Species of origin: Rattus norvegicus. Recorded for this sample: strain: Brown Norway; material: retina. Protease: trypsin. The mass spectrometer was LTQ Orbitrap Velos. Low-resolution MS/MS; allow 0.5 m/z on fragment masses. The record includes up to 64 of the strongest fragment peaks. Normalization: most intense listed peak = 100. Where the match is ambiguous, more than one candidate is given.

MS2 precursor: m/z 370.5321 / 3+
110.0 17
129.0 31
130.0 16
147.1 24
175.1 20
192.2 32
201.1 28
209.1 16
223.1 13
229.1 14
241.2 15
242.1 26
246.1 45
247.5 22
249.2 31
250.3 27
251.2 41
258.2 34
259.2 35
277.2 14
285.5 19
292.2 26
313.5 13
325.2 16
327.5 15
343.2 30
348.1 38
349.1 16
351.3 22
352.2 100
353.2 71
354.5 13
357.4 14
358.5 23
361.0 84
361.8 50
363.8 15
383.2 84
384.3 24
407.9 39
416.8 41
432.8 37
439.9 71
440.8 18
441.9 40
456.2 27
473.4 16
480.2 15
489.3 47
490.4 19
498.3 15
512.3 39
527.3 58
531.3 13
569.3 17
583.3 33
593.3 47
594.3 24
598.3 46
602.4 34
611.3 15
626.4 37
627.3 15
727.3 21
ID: ARDLAAEHAR - confident, 99%
Mods: none
Formula: C45H76N18O15
Share of listed intensity explained: 28%
Bonds covered: 8 of 9
Protein match: Filensin (Bfsp1, Q02435)
Protein positions: 92-101
Order taken from the database: A1-R2
Labelled peaks: 110.0 is imm(H); 175.1 is y1; 229.1 is y2-NH3 or b4^2+; 246.1 is y2; 292.2 is y5^2+; 325.2 is b3-H2O; 343.2 is b3; 383.2 is y3; 432.8 is b8^2+; 441.9 is y8^2+; 456.2 is b4; 512.3 is y4; 527.3 is b5; 583.3 is y5; 598.3 is b6; 727.3 is b7